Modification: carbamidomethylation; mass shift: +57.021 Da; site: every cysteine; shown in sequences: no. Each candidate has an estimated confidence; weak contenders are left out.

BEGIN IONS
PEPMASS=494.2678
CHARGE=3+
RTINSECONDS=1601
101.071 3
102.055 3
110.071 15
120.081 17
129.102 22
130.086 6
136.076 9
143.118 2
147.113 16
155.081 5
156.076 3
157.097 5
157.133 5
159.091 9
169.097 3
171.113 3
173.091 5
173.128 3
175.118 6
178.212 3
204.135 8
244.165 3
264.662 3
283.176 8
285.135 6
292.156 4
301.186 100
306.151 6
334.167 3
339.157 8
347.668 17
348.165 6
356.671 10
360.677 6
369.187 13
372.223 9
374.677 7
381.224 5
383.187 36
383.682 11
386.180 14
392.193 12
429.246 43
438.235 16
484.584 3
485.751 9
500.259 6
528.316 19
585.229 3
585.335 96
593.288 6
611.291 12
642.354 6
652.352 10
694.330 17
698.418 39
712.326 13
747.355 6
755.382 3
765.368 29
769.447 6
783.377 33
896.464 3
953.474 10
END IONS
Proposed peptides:
1. HTFPQTAIGVGAPGK 98%
Molecular formula: C67H105N19O19 | Theoretical neutral mass: 1479.7834 Da | Backbone bonds with an ion: 11 of 14 | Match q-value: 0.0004 | Neutral mass: 1479.782 Da
Explained peaks: imm(Q) at 101.07, imm(H) at 110.07, imm(F) at 120.08, y1-H2O at 129.10, y1-NH3 at 130.09, internal IG-CO at 143.12, y1 at 147.11, internal PG at 155.08, internal GV at 157.10, internal AP at 169.10, internal IG at 171.11, internal TA at 173.09, y2 at 204.14, y6++ at 264.66, y3-H2O at 283.18, y3 at 301.19, b5++ at 306.15, b6-H2O++ at 347.67, b6-NH3++ at 348.17, b6++ at 356.67, y4 at 372.22, b7-H2O++ at 383.19, b7-NH3++ at 383.68, b3 at 386.18, b7++ at 392.19, y5 at 429.25, y6 at 528.32, y7 at 585.34, b5-H2O at 593.29, b5 at 611.29, b6-H2O at 694.33, y8 at 698.42, a7 at 755.38, b7-H2O at 765.37, y9 at 769.45, b7 at 783.38, b8 at 896.46, b9 at 953.47

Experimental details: Conditions of this sample: run type: standard; material: synthetic tryptic peptide pool. Mass spectrometer Orbitrap Fusion ETD, fragmentation HCD. No biological sample was used; the peptides were synthesised.